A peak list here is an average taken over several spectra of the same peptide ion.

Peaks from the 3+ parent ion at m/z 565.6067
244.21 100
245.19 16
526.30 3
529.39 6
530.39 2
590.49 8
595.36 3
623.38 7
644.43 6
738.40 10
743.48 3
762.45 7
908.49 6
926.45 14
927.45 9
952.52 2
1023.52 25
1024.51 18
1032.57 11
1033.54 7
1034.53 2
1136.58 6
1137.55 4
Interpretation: SDILPHC[Carbamidomethyl]EVDAVDPK - 90%
PTMs: carbamidomethylation on C7
Stretches of unproven order: S1-H6, C7-E8, A11-D13, P14-K15
Annotation: 244.21 = y2+; 529.39 = y5+; 530.39 = y5+ M+1; 644.43 = y6+; 743.48 = y7+; 952.52 = b8+; 1032.57 = y9+

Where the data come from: The sample analysed here came from Zea mays. The peptide ions were fragmented by HCD. Fragments were measured at unit resolution, so match them within 0.5 m/z.